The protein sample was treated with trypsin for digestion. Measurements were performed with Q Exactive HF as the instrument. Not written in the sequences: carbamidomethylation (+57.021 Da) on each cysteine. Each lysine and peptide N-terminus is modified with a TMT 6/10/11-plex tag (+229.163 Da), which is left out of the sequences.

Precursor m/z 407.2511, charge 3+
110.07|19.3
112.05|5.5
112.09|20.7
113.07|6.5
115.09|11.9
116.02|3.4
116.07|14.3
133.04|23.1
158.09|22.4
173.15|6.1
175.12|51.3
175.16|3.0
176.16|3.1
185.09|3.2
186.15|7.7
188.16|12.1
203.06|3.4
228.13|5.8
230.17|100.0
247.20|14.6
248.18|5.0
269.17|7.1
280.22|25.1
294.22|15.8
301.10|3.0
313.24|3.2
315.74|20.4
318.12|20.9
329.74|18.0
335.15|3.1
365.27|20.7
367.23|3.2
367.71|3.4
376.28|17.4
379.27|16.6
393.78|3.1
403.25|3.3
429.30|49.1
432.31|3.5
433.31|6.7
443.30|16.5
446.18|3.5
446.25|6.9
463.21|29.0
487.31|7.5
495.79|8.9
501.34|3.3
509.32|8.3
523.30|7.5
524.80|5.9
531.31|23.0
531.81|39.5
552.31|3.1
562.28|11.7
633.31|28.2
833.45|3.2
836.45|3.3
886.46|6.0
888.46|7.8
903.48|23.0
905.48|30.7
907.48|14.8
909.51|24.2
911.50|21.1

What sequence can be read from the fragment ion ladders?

Taking the precursor at m/z 407.2511 with its charge of 3+, we get a neutral mass of 1218.731 Da.

Here is the y series, read from the C-terminus and starting from water plus a proton (19.018):
y1 175.12: +156.10 = R
y2 335.15: +160.03 = C(+57.02)
y? 463.21: +128.06 = maybe Q, or A + G; order not shown
y? 562.28: +99.07 = V
y? 633.31: +71.03 = A
End of the y ladder to MH+: 586.43 = K(+229.16) with the terminal +229.16

Result: KAV[128.06]CR, incomplete where a mass is shown.

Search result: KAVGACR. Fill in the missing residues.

128.06 Da is GA, whose residues add up to 128.059.
The peptide's calculated mass is 1218.727 Da.

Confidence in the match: 98%
Peak identities:
  230.17 tag ion
  175.12 y1
  463.21 y4
  633.31 y6
  133.04 immonium C(cam)
  158.09 y1-NH3
  318.12 y2-NH3
  112.09 immonium R-NH3
  329.74 b2 2+
  379.27 b3 2+
  443.30 b5 2+
  294.22 b1 2+
  562.28 y5
  228.13 int AVG
  446.18 y4-NH3
  335.15 y2